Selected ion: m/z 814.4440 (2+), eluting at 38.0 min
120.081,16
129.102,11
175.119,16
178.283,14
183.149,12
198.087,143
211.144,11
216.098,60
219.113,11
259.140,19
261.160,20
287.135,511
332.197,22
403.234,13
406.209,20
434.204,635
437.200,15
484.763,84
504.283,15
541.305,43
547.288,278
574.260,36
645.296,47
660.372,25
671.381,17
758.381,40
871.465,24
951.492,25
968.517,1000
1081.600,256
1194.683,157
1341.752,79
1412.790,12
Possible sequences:
#1 (+43.01)-TAAFLLPILAHMMR - strong
Monoisotopic mass: 1626.8738 Da
Bonds covered: 11 of 13
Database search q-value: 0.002
Organism: Mus musculus
Peak identities:
175.12 → y_1+
437.20 → y_3+
574.26 → y_4+
645.30 → y_5+
758.38 → y_6+
871.47 → y_7+
968.52 → y_8+
484.76 → y_8++
1081.60 → y_9+
541.31 → y_9++
1194.68 → y_10+
1341.75 → y_11+
671.38 → y_11++
1412.79 → y_12+
216.10 → b_2+
287.14 → b_3+
434.20 → b_4+
547.29 → b_5+
660.37 → b_6+
951.49 → y_8-NH3+
198.09 → b_2-H2O+
259.14 → a_3+
406.21 → a_4+
183.15 → LP-CO internal
211.14 → LP internal
219.11 → AF internal
261.16 → FL internal
332.20 → AFL internal
403.23 → AAFL internal
120.08 → Imm-F

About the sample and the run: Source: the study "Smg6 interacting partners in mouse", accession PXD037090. The sample was taken from Mus musculus. Sample details: material: chromatoid body from testis; genotype: control (Smg6 floxed, Ngn3-Cre negative); extract: DDX4 immunoprecipitation (chromatoid body isolation). The protease here was trypsin. How were the spectra acquired? On LTQ Orbitrap Elite, using HCD.